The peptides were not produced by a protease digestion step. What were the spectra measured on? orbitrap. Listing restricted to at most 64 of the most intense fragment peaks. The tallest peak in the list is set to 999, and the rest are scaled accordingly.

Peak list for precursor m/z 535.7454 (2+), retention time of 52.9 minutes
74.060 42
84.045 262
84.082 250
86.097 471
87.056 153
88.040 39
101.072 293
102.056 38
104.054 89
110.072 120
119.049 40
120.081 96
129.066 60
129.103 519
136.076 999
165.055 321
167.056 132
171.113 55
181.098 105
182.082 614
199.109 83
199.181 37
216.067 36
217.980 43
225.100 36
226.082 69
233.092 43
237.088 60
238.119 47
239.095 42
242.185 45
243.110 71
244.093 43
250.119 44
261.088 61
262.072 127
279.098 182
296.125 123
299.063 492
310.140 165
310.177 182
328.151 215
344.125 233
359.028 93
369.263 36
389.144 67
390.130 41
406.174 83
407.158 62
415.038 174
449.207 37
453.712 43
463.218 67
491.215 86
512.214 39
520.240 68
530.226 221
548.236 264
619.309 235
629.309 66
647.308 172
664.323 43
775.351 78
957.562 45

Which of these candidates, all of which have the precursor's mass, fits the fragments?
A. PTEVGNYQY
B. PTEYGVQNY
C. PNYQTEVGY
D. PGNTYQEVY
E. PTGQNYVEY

Answer: B

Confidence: near certain, 99%
Peak annotations:
| m/z | ion |
|---|---|
| 74.060 | immonium T |
| 84.045 | immonium E-H2O |
| 87.056 | immonium N |
| 101.072 | immonium Q |
| 102.056 | immonium E |
| 136.076 | immonium Y |
| 171.113 | a2+ |
| 181.098 | b2-H2O+ |
| 182.082 | y1+ |
| 199.109 | b2+ |
| 279.098 | y2-NH3+ |
| 296.125 | y2+ |
| 310.140 | b3-H2O+ |
| 328.151 | b3+ |
| 406.174 | y3-H2O+ |
| 407.158 | y3-NH3+ |
| 449.207 | int(EYGV) |
| 463.218 | a4+ |
| 491.215 | b4+ |
| 520.240 | a5+ |
| 530.226 | b5-H2O+ |
| 548.236 | b5+ |
| 619.309 | a6+ |
| 647.308 | b6+ |